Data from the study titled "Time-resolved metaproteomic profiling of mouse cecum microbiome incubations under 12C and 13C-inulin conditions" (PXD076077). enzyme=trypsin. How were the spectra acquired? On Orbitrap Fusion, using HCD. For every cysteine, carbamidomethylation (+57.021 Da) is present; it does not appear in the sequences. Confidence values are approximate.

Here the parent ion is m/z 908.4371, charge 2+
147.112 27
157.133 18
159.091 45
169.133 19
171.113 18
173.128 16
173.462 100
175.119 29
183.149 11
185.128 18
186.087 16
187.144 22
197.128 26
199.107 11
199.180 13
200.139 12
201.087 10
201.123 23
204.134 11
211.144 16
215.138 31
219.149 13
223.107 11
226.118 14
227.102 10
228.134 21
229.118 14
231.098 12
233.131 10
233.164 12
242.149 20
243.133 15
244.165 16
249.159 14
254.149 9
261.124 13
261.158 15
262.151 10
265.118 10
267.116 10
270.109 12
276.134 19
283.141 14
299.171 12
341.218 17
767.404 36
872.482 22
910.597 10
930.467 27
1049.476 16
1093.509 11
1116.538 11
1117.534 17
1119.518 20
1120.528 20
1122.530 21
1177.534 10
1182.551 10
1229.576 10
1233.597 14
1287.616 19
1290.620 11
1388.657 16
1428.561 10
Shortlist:
#1 EIGQTGNWYGSTFISR [confident, 99%]
PTMs: none
Molecular formula: C81H118N22O26
Monoisotopic mass: 1814.8588 Da
Bond coverage: 8 of 15
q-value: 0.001
Precursor neutral mass: 1814.860 Da
Fragment matches: Imm-W = 159.09, y1 = 175.12, a2 = 215.14, b2 = 243.13, y2 = 262.15, internal-IGQ = 299.17, y7 = 767.40, y8 = 930.47, b9 = 1049.48, y9 = 1116.54, y11 = 1287.62, y12 = 1388.66